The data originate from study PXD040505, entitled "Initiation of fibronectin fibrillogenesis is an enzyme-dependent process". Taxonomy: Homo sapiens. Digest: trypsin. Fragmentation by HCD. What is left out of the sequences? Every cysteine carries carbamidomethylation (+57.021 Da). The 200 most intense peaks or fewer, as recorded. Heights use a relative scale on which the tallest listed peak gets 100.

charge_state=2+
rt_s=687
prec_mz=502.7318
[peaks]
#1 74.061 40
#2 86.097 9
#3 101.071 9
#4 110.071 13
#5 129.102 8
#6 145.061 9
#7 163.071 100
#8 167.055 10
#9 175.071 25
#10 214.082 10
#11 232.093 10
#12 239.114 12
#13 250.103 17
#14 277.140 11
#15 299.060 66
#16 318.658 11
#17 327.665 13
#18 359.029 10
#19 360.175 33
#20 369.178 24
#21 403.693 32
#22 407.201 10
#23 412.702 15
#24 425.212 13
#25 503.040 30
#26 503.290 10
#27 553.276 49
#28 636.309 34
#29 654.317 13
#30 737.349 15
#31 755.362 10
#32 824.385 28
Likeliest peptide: HTSVQTTSSG - good
Chemical formula: C39H65N13O18
Monoisotopic mass: 1003.4571 Da
Explained intensity: 63%
Backbone bonds with an ion: 6 of 9
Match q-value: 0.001
From protein: Fibronectin (FN1, P02751)
Residues: 273-282
Observed mass: 1003.449 Da
Residues whose order the peaks leave open: H1-T2, S3-V4, S9-G10
Fragment assignments:
- 74.061: immonium T
- 101.071: immonium Q
- 110.071: immonium H
- 145.061: y2-H2O+
- 163.071: y2+
- 175.071: internal-SS
- 232.093: y3-H2O+
- 239.114: b2+
- 250.103: y3+
- 277.140: b5++
- 318.658: b6-H2O++
- 327.665: b6++
- 407.201: b4-H2O+
- 412.702: b8-H2O++
- 425.212: b4+
- 553.276: b5+
- 636.309: b6-H2O+
- 654.317: b6+
- 755.362: b7+
- 824.385: b8-H2O+